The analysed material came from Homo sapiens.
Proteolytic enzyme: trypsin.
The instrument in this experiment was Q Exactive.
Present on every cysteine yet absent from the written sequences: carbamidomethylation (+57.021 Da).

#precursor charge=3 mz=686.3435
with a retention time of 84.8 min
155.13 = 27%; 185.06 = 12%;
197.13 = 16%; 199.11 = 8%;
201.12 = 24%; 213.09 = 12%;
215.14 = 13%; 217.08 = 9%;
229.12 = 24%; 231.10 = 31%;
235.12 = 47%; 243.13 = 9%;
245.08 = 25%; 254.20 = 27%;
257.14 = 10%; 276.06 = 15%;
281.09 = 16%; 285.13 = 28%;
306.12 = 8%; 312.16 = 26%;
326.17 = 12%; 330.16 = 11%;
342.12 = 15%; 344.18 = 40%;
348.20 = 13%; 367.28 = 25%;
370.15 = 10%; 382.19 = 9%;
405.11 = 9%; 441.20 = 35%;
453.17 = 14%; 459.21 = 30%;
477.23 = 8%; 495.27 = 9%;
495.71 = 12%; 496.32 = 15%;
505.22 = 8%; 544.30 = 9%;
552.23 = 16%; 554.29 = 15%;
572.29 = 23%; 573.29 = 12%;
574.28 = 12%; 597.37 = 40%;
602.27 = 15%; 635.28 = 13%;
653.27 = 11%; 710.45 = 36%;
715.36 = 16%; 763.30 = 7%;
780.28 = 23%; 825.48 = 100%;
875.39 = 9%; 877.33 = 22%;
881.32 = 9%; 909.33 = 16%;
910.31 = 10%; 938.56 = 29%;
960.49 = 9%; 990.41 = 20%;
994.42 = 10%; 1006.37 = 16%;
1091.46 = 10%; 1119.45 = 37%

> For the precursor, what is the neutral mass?
Applying (m/z − 1.00728) × 3 yields 2056.009 Da.

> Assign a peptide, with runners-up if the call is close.
* IPHFGYCDEIDLTELVK[+8.0142]	0.99

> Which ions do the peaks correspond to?
155.13 -> y1 | 254.20 -> y2 | 367.28 -> y3 | 496.32 -> y4 | 597.37 -> y5 | 710.45 -> y6 | 825.48 -> y7 | 938.56 -> y8 | 348.20 -> b3 | 495.27 -> b4 | 715.36 -> b6 | 875.39 -> b7 | 990.41 -> b8 | 495.71 -> b8++ | 1119.45 -> b9 | 1091.46 -> a9 | 326.17 -> LTE-H2O internal | 344.18 -> LTE internal | 382.19 -> PHF internal | 405.11 -> CDE internal | 459.21 -> DLTE internal | 505.22 -> HFGY internal | 602.27 -> PHFGY internal

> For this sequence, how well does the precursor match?
The theoretical m/z is 686.3428, which gives an error of +1.0 ppm.

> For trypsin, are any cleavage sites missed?
There are none.

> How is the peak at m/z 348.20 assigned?
That's b3 at m/z 348.20, in other words the first 3 residues (IPH), charge 1+.